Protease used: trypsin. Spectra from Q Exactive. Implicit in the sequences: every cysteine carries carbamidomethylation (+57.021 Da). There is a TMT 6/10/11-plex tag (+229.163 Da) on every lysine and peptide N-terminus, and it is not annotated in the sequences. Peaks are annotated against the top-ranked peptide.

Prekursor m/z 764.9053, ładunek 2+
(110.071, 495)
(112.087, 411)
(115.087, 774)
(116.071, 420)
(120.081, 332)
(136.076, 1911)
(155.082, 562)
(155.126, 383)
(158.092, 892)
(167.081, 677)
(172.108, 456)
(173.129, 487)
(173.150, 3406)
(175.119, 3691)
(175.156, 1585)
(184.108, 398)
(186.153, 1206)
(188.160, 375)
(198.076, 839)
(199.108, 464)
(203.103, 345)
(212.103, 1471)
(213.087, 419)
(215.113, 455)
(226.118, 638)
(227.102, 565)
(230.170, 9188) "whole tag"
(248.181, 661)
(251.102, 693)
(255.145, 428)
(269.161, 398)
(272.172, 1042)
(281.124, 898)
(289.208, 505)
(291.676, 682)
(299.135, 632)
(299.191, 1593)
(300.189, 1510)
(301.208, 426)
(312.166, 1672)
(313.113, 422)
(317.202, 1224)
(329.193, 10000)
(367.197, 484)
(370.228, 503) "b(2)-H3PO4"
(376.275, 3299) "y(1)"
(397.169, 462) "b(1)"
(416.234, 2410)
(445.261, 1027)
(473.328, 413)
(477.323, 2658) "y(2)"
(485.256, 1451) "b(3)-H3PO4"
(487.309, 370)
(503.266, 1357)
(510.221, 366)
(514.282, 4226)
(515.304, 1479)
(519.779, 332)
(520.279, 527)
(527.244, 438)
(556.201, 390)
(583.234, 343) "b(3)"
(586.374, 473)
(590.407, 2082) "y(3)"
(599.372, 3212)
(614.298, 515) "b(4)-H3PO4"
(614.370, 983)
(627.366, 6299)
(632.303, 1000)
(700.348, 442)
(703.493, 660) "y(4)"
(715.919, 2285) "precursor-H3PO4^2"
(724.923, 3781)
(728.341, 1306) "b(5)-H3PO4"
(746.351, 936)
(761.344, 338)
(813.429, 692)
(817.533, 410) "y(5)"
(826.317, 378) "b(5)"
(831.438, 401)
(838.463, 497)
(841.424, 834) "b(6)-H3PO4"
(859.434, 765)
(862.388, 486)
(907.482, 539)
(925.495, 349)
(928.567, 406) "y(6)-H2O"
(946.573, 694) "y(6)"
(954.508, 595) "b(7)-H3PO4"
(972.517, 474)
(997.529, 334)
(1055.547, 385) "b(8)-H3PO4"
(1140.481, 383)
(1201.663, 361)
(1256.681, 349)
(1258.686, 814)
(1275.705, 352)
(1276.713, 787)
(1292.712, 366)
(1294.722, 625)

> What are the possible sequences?
S(ph)ADENILTK, probability 99%

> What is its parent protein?
Probable ATP-dependent RNA helicase DDX27 (DDX27, Q96GQ7), residues 146 to 154.

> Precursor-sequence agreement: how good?
The m/z should be 764.9048 in theory, so the error is +0.6 ppm.

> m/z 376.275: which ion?
The ion y(1) gives the peak at m/z 376.275; it corresponds to the last residue (K), charge 1+.

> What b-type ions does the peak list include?
b1, b3 and b5.